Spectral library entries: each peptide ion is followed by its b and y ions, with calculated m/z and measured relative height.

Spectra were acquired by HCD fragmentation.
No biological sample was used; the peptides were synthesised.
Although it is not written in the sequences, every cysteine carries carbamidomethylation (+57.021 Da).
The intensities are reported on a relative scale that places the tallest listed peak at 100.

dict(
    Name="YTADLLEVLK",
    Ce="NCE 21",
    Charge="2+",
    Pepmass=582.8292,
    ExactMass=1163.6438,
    mz=[900.540, 265.118, 829.503, 601.392, 1001.588, 714.476, 488.308, 147.113, 451.182, 260.197, 564.266, 359.265, 501.298, 677.350, 336.155, 450.774, 806.393, 905.461, 1018.546],
    y=[100, 84, 22, 20, 19, 12, 11, 8, 8, 6, 6, 5, 5, 4, 3, 2, 2, 2, 2],
    ion=["y8", "b2", "y7", "y5", "y9", "y6", "y4", "y1", "b4", "y2", "b5", "y3", "y9^2", "b6", "b3", "y8^2", "b7", "b8", "b9"]
)

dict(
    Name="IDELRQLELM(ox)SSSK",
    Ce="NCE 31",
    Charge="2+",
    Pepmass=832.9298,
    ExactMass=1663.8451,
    mz=[718.874, 997.531, 234.145, 408.209, 1110.615, 654.353, 147.113, 321.177, 868.489, 1257.651, 555.244, 668.328, 358.161, 627.346, 797.371, 1431.715, 1518.747, 229.118, 499.269, 555.811, 776.388, 1038.514, 629.329, 755.405, 910.455, 1344.683],
    y=[100, 76, 61, 61, 59, 44, 37, 37, 27, 27, 24, 24, 20, 17, 17, 17, 12, 10, 10, 10, 10, 10, 7, 7, 7, 5],
    ion=["y12^2", "b8", "y2", "y4", "b9", "y11^2", "y1", "y3", "b7", "b10", "y5", "y6", "b3", "b5", "y7", "b12", "b13", "b2", "b8^2", "b9^2", "y13^2", "y9", "b10^2", "b6", "y8", "b11"]
)

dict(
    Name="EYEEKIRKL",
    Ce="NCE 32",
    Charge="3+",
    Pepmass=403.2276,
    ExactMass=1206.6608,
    mz=[529.382, 416.298, 657.477, 538.790, 393.763, 329.242, 786.520, 260.197, 132.102, 539.816, 458.285, 293.113, 474.743, 915.562, 265.195],
    y=[100, 80, 55, 40, 37, 32, 31, 26, 25, 22, 20, 14, 8, 8, 6],
    ion=["y4", "y3", "y5", "b8^2", "y6^2", "y5^2", "y6", "y2", "y1", "y8^2", "y7^2", "b2", "b7^2", "y7", "y4^2"]
)

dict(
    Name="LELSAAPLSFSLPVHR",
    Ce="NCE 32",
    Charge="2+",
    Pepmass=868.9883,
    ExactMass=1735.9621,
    mz=[1152.652, 243.134, 508.299, 1223.690, 942.516, 1381.759, 576.830, 1294.727, 175.119, 708.415, 855.484, 356.218, 621.383, 1055.600, 1494.843, 514.287, 585.324, 612.348, 443.250],
    y=[100, 34, 26, 21, 13, 11, 10, 10, 9, 9, 8, 6, 4, 4, 4, 3, 3, 3, 2],
    ion=["y10", "b2", "y4", "y11", "y8", "y13", "y10^2", "y12", "y1", "y6", "y7", "b3", "y5", "y9", "y14", "b5", "b6", "y11^2", "b4"]
)

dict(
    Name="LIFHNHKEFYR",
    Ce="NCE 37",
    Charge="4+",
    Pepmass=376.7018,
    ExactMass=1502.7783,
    mz=[614.293, 485.251, 175.119, 742.388, 879.447, 993.490, 338.182, 565.778, 440.227, 497.249, 377.521, 371.698, 639.312],
    y=[100, 80, 77, 66, 52, 40, 28, 15, 12, 12, 11, 3, 3],
    ion=["y4", "y3", "y1", "y5", "y6", "y7", "y2", "y8^2", "y6^2", "y7^2", "y8^3", "y5^2", "y9^2"]
)

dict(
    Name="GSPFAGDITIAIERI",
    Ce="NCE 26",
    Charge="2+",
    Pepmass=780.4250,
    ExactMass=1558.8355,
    mz=[708.398, 1100.631, 1171.668, 815.499, 460.219, 601.367, 928.583, 1043.609, 417.246, 714.451, 530.330, 745.352, 389.182, 1318.737, 242.114, 288.203, 517.241, 632.267, 751.914, 846.399, 959.483, 1030.520, 714.878, 1143.604, 1415.789],
    y=[100, 33, 19, 17, 14, 12, 8, 7, 6, 6, 5, 5, 4, 4, 2, 2, 2, 2, 2, 2, 2, 2, 1, 1, 1],
    ion=["y13^2", "y10", "y11", "y7", "b5", "y5", "y8", "y9", "y3", "y6", "y4", "b8", "b4", "y12", "b3", "y2", "b6", "b7", "y14^2", "b9", "b10", "b11", "b14^2", "b12", "y13"]
)

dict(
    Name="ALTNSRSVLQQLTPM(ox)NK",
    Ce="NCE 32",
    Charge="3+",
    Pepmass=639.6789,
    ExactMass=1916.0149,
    mz=[505.244, 606.292, 185.128, 829.453, 942.537, 866.954, 719.376, 1070.595, 261.156, 847.434, 147.113, 730.384, 816.430, 408.191, 1198.654, 759.409, 535.801, 599.831, 286.176, 424.221, 975.493, 471.772, 643.352, 656.373, 253.126, 303.649, 706.896, 715.893, 1088.577],
    y=[100, 49, 44, 33, 32, 31, 26, 19, 17, 14, 9, 9, 9, 8, 8, 7, 6, 6, 5, 5, 5, 4, 4, 4, 3, 2, 2, 2, 1],
    ion=["y4", "y5", "b2", "b8", "b9", "y15^2", "y6", "b10", "y2", "y7", "y1", "b7", "y14^2", "y3", "b11", "y13^2", "b10^2", "b11^2", "b3", "y7^2", "y8", "b9^2", "b6", "b12^2", "y4^2", "y5^2", "b13^2", "y12^2", "y9"]
)